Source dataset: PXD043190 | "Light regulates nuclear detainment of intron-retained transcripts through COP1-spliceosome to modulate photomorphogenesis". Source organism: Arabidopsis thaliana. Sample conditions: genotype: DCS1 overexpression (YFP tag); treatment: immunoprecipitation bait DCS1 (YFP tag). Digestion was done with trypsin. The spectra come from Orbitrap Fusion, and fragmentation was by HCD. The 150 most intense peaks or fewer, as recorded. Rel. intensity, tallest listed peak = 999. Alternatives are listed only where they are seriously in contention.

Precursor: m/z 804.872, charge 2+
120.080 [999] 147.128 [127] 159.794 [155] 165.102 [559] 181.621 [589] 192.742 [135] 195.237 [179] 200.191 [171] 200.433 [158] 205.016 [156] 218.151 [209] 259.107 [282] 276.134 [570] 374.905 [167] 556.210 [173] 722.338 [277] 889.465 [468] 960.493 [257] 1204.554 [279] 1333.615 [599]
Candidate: FQEDEANETEVVAK (prob. 90%)
Modifications: none
Formula: C68H105N17O28
Monoisotopic mass: 1607.7315 Da
Share of listed intensity explained: 56%
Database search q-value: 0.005
Measured neutral mass: 1607.729 Da
Labelled peaks: 120.080 (F immonium), 1333.615 (y12), 276.134 (b2), 889.465 (y8), 259.107 (b2-NH3), 722.338 (y13-H2O++), 960.493 (y9), 218.151 (y2)